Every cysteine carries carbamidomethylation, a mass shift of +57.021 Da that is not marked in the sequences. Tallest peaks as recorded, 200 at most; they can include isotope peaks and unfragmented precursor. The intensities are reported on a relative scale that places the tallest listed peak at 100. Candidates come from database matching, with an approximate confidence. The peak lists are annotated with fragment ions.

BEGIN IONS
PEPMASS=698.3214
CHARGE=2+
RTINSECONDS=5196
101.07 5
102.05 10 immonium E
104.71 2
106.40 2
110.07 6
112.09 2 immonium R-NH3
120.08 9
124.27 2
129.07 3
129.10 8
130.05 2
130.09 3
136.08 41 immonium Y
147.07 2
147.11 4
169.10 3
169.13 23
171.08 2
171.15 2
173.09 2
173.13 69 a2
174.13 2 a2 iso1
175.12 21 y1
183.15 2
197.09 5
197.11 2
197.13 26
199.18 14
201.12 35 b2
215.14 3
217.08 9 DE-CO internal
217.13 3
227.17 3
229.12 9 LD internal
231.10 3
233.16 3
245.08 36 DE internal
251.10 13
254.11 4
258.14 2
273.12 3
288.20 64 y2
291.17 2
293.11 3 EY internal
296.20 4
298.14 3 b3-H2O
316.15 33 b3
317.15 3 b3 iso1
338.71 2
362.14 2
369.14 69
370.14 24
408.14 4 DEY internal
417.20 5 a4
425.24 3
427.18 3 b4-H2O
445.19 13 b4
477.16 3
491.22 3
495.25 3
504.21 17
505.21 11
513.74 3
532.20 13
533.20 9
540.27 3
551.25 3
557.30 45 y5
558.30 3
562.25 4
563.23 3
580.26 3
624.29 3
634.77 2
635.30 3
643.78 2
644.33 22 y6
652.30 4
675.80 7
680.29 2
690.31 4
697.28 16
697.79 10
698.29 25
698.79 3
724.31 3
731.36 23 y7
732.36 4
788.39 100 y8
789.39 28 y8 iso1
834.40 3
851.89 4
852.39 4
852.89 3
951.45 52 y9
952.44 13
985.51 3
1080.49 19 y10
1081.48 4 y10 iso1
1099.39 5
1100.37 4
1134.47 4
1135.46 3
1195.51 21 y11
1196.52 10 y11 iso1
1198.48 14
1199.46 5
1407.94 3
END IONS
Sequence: SLDEYGSSPGDLR
Chance of being right: 0.99
Precursor mass error: -2.2 ppm

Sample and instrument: The biological source of the sample is Homo sapiens. Experimental condition: material: colorectal tissue, microdissected cells (FFPE); clinical group: cancer. Fragmentation: HCD.